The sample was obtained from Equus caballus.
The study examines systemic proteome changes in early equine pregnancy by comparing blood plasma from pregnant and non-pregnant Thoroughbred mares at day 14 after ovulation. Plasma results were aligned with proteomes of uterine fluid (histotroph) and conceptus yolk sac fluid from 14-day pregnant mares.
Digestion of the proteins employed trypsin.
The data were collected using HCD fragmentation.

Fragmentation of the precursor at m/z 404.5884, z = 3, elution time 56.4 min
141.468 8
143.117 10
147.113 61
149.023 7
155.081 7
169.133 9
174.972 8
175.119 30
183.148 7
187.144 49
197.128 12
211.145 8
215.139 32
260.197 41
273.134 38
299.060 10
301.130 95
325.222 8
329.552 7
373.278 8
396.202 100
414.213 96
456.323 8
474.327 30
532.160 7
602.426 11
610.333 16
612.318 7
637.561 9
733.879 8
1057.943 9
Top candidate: HYLPVKTILK
Confidence: 99%
Modified residues: none
Elemental formula: C59H98N14O13
Calculated mass: 1210.7438 Da
Bonds covered: 7 of 9
Species: Equus caballus
Identified fragments: {"147.11": "y1", "260.20": "y2", "373.28": "y3", "187.14": "y3^2", "474.33": "y4", "602.43": "y5", "456.32": "y8^2", "301.13": "b2", "414.21": "b3", "610.33": "b5", "396.20": "b3-18", "273.13": "a2", "169.13": "internal-PV-28", "183.15": "internal-LP-28", "197.13": "internal-PV", "211.15": "internal-LP", "215.14": "internal-TI", "325.22": "internal-PVK"}